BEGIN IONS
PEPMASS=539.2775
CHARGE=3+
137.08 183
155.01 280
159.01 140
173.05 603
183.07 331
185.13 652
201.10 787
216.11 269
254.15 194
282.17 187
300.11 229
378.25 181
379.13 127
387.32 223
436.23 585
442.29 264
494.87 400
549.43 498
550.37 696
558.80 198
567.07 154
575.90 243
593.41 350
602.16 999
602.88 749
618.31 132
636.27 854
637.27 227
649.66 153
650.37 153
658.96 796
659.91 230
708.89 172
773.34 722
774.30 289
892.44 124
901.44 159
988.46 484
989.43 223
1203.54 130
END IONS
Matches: {"EAVLSQSQHSLGGHR(+10)": 0.99}
PTMs: a heavy SILAC label on R15 | Calculated monoisotopic mass: 1614.8102 Da | Explained intensity: 73% | Bond coverage: 11 of 14 | Organism: Homo sapiens | Residues the ladder does not order: E1-A2, G12-H14
Labelled peaks: 185.13 y1 | 436.23 y4 | 549.43 y5 | 636.27 y6 | 773.34 y7 | 387.32 y7++ | 901.44 y8 | 988.46 y9 | 494.87 y9++ | 558.80 y10++ | 1203.54 y11 | 602.16 y11++ | 658.96 y12++ | 201.10 b2 | 300.11 b3 | 618.31 y6-H2O | 378.25 y7-H2O++ | 442.29 y8-H2O++ | 593.41 y11-H2O++ | 183.07 b2-H2O | 282.17 b3-H2O | 173.05 a2 | 637.27 y6 isotope | 774.30 y7 isotope | 989.43 y9 isotope

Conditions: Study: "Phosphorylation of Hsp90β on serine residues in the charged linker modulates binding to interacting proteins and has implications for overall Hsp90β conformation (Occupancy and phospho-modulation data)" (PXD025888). The sample was obtained from Homo sapiens. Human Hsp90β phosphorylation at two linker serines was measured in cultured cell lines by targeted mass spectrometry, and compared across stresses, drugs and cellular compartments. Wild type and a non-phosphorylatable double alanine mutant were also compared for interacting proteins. The data come from Orbitrap Fusion. The fragment scans are low resolution (about ±0.5 m/z).